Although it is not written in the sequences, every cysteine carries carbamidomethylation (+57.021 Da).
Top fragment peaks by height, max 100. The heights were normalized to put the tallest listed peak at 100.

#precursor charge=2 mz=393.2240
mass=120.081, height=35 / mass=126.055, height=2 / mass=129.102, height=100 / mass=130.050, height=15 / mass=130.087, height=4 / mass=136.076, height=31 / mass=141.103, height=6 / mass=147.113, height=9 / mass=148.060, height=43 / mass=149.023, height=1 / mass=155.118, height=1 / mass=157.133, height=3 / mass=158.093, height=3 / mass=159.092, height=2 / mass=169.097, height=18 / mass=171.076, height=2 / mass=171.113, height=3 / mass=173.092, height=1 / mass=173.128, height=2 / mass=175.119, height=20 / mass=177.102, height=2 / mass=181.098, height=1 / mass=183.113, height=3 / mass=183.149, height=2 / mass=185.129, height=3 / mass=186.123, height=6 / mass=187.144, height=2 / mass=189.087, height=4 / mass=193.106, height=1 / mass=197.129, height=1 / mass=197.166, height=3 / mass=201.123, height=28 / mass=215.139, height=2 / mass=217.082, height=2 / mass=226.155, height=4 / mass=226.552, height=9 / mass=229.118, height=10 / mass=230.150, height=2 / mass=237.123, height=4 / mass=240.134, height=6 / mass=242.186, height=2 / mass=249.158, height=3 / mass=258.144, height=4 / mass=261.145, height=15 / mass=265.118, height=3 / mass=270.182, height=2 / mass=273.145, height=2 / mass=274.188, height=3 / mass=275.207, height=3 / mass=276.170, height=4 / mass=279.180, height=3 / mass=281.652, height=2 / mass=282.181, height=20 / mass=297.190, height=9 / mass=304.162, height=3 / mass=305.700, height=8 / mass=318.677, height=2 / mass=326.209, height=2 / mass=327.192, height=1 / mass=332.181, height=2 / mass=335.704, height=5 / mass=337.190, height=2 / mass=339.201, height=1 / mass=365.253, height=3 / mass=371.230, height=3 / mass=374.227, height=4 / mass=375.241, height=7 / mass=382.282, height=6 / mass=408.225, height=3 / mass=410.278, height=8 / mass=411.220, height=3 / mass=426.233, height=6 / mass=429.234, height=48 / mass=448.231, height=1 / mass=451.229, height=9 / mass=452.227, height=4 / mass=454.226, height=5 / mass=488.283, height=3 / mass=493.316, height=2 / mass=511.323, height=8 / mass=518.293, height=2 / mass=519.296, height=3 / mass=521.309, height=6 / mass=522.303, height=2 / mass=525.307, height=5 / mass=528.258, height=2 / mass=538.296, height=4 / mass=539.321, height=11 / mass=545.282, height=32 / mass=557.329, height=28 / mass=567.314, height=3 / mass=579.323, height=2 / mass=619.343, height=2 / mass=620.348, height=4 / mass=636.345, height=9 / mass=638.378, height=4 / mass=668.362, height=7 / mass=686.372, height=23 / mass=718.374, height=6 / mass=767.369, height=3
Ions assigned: y1 +E (148.060), y2 +L (261.145), y3 +A (332.181), y4 +P (429.234), y5 +K (557.329), y6 +E (686.372), b2 +VE (229.118), b5 +KPA (525.307), y1-H2O (130.050), y4-H2O (411.220), y5-H2O (539.321), y6-H2O (668.362), b3-H2O (339.201), a2 (201.123), PAL internal (282.181), KPA internal (297.190), KPAL internal (410.278), EKPA internal (426.233)
Ranked matches:
1. VEKPALE [secure]
PTMs: none; Calculated mass: 784.4331 Da; Precursor error: +0.5 ppm; Bonds covered: 6 of 6; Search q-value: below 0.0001; Protein match: Molecular chaperone (Small heat shock protein) (Ferpe_0340, H9UAD8); Cleavage: one end was not made by the enzyme

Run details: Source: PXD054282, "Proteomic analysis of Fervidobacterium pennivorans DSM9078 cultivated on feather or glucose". Sample from Fervidobacterium pennivorans DSM 9078. Conditions of this sample: strain: DSM 9078; genome: CP003260. Protease: trypsin. The data come from Orbitrap Exploris 480.